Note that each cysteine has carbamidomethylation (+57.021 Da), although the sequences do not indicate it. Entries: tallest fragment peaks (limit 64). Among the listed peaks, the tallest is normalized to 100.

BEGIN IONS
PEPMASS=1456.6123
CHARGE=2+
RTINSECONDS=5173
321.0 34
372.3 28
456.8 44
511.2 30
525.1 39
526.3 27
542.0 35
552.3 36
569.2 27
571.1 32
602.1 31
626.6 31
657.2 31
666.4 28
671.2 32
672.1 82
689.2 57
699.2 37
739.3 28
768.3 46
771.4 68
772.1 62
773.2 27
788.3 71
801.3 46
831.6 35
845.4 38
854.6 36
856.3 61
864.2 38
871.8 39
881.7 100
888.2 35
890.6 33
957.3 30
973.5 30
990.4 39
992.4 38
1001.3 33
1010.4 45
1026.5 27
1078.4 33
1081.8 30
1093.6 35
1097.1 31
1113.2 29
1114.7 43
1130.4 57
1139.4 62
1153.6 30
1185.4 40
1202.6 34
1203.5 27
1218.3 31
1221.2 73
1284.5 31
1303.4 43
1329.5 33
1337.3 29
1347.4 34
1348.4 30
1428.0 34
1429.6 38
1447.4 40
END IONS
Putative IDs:
* QGEMNEVTEEAEVEVVEENTSNSTEE - probable, 90%
Formula: C115H182N30O56S
Calculated monoisotopic mass: 2911.2037 Da
Precursor mass error: +2.2 ppm
Share of listed intensity explained: 17%
Cleavages seen: 5 of 25
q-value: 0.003
Source protein: Small ribosomal subunit protein uS2 (rpsB, D6GRX9)
Protein positions: 227-252
Organism: Filifactor alocis
Precursor neutral mass: 2911.210 Da
Identified fragments:
788.3 → b7
1139.4 → y10
689.2 → b6
1130.4 → b10-NH3
1010.4 → y9
1447.4 → parent-H2O++
1329.5 → b12-H2O
671.2 → b6-H2O
666.4 → y6

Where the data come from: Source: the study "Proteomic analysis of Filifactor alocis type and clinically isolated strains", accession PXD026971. The sample was taken from Filifactor alocis. Sample details: material: cells; medium: fastidious anaerobe agar; time: 3 days; extract: tryptic digest (PreOmics iST). The protease here was trypsin. The instrument was Orbitrap Fusion, and the fragmentation method was HCD. Fragment masses are of low resolution, good to about 0.5 m/z.